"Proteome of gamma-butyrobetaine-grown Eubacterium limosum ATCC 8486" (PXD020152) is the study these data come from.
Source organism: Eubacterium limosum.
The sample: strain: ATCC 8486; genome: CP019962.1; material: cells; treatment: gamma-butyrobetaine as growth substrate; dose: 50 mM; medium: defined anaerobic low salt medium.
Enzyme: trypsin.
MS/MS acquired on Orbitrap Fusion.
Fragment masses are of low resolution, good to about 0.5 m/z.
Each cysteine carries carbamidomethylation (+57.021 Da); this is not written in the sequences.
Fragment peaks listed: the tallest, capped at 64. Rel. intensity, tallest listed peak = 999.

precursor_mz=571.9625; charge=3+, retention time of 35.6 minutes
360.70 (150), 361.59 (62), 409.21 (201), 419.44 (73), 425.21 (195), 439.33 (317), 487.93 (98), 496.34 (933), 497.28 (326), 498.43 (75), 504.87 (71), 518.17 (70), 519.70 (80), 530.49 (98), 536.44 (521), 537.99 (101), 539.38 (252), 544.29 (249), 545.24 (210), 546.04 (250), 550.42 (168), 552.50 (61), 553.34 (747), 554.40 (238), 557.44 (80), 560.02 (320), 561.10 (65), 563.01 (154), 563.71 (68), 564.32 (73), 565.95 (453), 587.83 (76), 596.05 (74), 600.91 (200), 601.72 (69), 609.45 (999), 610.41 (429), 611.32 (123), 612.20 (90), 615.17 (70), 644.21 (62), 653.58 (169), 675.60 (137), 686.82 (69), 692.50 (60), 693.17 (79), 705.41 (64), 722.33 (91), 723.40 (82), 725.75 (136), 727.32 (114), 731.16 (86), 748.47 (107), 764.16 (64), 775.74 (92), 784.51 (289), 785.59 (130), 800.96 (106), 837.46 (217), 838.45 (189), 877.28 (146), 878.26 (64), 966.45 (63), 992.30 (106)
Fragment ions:
y3+	409.21
y7++	419.44
b7++	439.33
b8-H2O++	487.93
y4+	496.34
y4+ isotope	497.28
b9-H2O++	544.29
b9++	553.34
y9++	557.44
parent-H2O+++	565.95
y5+	609.45
y5+ isotope	610.41
b11++	653.58
y6-NH3+	705.41
y6+	722.33
b6+ or y12-H2O++	748.47
b13++	784.51
y13++	800.96
y7+	837.46
b7+	877.28
b7+ isotope	878.26
y8+	966.45
b8+	992.30
Matches:
1) LSRDEFEDLLSYVK 99%
Mods: none
Chemical formula: C77H120N18O26
Mass error: +2.1 ppm
Precursor neutral mass: 1712.866 Da
Order not fixed by the main ion series: S2-E5, Y12-V13